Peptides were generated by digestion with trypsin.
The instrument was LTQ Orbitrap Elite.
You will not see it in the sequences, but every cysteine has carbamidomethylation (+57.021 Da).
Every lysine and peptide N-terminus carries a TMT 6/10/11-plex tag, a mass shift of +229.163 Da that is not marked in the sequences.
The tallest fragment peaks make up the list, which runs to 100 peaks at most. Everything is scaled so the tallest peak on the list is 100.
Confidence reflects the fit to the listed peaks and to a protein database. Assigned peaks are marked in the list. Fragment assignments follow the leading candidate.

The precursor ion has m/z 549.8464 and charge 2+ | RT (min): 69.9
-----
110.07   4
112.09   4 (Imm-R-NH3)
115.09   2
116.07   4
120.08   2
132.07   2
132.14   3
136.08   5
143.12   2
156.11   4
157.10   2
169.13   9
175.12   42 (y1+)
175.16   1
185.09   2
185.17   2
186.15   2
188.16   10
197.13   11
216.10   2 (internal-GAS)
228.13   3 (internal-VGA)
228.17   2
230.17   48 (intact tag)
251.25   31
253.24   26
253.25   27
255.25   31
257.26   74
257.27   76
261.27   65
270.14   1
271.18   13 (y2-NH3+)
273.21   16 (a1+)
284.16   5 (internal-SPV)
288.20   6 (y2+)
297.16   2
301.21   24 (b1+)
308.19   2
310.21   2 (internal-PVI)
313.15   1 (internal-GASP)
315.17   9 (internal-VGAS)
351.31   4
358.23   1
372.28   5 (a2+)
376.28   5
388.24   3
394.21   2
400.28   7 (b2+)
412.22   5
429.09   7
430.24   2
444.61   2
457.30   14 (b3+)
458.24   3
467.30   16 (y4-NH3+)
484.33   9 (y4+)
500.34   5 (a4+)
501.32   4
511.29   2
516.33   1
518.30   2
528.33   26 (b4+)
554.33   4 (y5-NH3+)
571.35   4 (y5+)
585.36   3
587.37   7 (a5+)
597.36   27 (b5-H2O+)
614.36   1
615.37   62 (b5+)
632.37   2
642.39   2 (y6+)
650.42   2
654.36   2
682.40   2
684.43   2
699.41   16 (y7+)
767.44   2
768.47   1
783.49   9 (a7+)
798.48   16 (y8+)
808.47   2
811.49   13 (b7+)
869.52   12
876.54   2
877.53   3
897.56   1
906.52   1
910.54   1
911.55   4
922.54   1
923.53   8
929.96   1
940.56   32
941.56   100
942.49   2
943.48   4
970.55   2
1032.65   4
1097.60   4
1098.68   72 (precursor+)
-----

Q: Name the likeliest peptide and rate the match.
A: AVGASPVIR - 0.99

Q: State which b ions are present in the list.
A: b1, b2, b3, b4, b5 and b7.

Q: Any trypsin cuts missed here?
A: There are none.